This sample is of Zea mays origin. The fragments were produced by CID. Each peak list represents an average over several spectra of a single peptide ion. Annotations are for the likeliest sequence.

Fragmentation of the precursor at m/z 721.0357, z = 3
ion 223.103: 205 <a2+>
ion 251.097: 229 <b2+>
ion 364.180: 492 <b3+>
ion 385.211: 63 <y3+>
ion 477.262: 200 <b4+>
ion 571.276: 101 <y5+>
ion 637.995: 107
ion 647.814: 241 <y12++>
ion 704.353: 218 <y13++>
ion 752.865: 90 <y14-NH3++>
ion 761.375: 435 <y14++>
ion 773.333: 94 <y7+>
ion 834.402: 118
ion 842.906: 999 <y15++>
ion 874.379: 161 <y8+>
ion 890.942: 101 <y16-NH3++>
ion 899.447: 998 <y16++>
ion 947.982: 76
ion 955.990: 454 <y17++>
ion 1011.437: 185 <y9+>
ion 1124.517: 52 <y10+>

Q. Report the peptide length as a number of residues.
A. It contains 19 residues.

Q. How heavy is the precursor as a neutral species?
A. Evaluating 3 × (m/z − 1.00728) gives 2160.085 Da.

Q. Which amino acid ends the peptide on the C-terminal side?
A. Lysine (K)

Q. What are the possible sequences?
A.
1. SYILYNIGLIHTSN[Deamidated]GEHTK (very strong)

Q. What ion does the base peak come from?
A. m/z 842.906 is assigned as y15++, that is, the last 15 residues (YNIGLIHTSNGEHTK), charge 2+.

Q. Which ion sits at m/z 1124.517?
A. That's y10+ at m/z 1124.517, in other words the last 10 residues (IHTSNGEHTK), charge 1+.

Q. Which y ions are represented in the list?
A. y3, y5, y7, y8, y9, y10, y12, y13, y14, y15, y16 and y17.